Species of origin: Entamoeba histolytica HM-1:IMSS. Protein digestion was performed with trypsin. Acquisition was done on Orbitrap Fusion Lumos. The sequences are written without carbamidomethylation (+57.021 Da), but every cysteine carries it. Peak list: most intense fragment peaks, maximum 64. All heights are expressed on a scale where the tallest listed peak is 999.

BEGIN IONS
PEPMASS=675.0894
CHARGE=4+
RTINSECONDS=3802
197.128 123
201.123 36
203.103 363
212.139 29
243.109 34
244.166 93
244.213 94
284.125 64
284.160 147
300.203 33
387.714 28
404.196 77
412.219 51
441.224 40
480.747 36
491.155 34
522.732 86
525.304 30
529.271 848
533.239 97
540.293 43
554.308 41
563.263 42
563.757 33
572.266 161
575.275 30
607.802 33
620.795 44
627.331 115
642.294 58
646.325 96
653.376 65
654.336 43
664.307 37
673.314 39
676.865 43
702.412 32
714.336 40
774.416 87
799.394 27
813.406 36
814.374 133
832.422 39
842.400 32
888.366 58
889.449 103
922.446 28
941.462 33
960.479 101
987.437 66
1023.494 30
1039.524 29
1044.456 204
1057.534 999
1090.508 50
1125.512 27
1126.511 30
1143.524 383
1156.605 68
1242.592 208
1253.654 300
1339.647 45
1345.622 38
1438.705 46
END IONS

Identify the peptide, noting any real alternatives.
TTVGVFHICQSDVPVPADKIECPK
Estimated confidence: 0.99

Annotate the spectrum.
m/z 1057.534: y9
m/z 529.271: y9++
m/z 203.103: b2
m/z 1253.654: y11
m/z 284.160: b3-H2O
m/z 197.128: VP internal
m/z 627.331: y11++
m/z 889.449: y7
m/z 960.479: y8
m/z 533.239: y4
m/z 646.325: y5
m/z 244.166: y2
m/z 774.416: y6
m/z 404.196: y3
m/z 1156.605: y10
m/z 284.125: PAD internal
m/z 412.219: PADK internal
m/z 676.865: y12++
m/z 714.336: b13-NH3++
m/z 441.224: GVFH internal
m/z 673.314: b12++
m/z 832.422: y22+++
m/z 1345.622: b12
m/z 664.307: b12-H2O++
m/z 480.747: y8++
m/z 201.123: TV internal
m/z 491.155: CQSD internal
m/z 525.304: PADKI internal
m/z 1039.524: y9-H2O
m/z 387.714: y6++
m/z 799.394: y21+++

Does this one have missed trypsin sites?
1 found, after K19.